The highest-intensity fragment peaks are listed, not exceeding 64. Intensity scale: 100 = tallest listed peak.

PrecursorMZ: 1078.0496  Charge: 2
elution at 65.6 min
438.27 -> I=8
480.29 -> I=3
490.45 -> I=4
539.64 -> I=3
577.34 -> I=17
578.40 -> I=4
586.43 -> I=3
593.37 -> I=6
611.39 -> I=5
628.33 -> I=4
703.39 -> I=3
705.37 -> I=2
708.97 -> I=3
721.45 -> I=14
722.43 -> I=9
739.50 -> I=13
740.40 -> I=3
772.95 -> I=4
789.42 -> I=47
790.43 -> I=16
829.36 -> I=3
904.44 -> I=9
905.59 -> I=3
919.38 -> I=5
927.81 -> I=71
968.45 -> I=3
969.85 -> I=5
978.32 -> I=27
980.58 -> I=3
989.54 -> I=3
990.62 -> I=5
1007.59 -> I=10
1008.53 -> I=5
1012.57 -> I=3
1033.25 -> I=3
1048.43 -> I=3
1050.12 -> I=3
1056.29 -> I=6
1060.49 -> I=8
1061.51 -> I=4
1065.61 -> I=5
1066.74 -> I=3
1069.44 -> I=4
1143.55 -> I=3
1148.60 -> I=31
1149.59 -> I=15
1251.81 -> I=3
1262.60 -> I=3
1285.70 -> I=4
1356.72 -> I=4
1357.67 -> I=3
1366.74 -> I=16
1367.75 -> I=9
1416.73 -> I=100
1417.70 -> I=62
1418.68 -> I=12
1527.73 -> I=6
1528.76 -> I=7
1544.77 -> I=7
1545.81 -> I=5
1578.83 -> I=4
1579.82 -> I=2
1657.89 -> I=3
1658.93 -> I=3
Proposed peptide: SITPVLQPGNPFDPDSPFAR, confident
Modified residues: none | Molecular formula: C98H147N25O30 | Matched intensity: 82% | Protein match: TetH (tetH, A4ZV25) | Taxon: Acidithiobacillus caldus | Measured neutral mass: 2154.085 Da
Marked peaks: [(480.29, "b5-H2O"), (490.45, "y4"), (577.34, "y5"), (578.40, "y5 isotope"), (593.37, "b6-H2O"), (611.39, "b6"), (708.97, "y13^2"), (721.45, "b7-H2O"), (739.50, "b7"), (740.40, "b7 isotope"), (772.95, "y14^2"), (789.42, "y7"), (790.43, "y7 isotope"), (904.44, "y8"), (905.59, "y8 isotope"), (927.81, "y17^2"), (978.32, "y18^2"), (989.54, "b10-H2O"), (990.62, "b10-NH3"), (1007.59, "b10"), (1008.53, "b10 isotope"), (1148.60, "y10"), (1149.59, "y10 isotope"), (1251.81, "b12"), (1262.60, "y11"), (1366.74, "b13"), (1367.75, "b13 isotope"), (1416.73, "y13"), (1417.70, "y13 isotope"), (1527.73, "y14-NH3"), (1528.76, "y14-NH3 isotope"), (1544.77, "y14"), (1545.81, "y14 isotope"), (1578.83, "b15"), (1579.82, "b15 isotope"), (1657.89, "y15"), (1658.93, "y15 isotope")]

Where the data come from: The material is from Acidithiobacillus caldus. Acetone-precipitated proteins dissolved in urea/thiourea, reduced with DTT, alkylated with iodoacetamide, digested with LysC then trypsin, desalted on STAGE tips; nano-LC with a 180 min gradient, Orbitrap MS/MS, positive mode, data-dependent acquisition. Conditions of this sample: strain: DSM 8584; genome: GCF_000175575.2; setting: axenic continuous culture, 38 °C; medium: Mackintosh basal salt medium with 5 mM potassium tetrathionate, pH 2.0. Digestion was done with trypsin. MS instrument: LTQ Orbitrap Elite | fragmentation: CID. Fragment tolerance: 0.5 m/z.